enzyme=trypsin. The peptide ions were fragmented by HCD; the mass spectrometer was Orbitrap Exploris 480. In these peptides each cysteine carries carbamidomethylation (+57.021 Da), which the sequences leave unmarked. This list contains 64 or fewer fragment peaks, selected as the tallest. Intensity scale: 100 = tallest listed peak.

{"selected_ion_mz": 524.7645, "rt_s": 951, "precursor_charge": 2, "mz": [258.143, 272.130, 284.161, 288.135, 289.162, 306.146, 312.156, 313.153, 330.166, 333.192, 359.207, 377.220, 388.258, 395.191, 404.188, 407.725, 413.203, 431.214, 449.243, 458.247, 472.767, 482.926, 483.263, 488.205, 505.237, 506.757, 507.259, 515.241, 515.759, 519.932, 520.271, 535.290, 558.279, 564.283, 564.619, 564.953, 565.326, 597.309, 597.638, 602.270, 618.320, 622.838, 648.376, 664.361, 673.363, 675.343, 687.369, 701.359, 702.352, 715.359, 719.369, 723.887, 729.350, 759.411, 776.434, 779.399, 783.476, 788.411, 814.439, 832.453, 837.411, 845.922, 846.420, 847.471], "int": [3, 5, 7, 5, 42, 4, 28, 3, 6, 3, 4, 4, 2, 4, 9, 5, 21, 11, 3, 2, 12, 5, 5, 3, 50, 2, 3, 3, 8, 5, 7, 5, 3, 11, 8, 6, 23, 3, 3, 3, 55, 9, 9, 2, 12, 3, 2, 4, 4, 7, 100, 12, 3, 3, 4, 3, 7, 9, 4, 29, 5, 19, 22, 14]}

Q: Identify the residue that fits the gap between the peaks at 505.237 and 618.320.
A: Peak-to-peak difference 113.083; matches leucine or isoleucine (L/I), residue mass 113.084.

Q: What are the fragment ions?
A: [(719.369, "y6"), (618.320, "y5"), (505.237, "y4"), (289.162, "y2"), (832.453, "y7"), (312.156, "b3-H2O"), (413.203, "b4-H2O"), (431.214, "b4"), (404.188, "y3"), (515.759, "p-H2O 2+"), (330.166, "b3"), (407.725, "y7-H2O 2+"), (701.359, "y6-H2O"), (814.439, "y7-H2O"), (488.205, "y4-NH3"), (458.247, "y8-H2O 2+")]

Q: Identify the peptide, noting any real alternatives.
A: DTLTITDNR, 0.99
Likely co-fragmented peptide: AEAQLM[Oxidation]LQK (2+, m/z 524.28): y3 388.258, y4 535.290, y5 648.376, y6 776.434, y7 847.471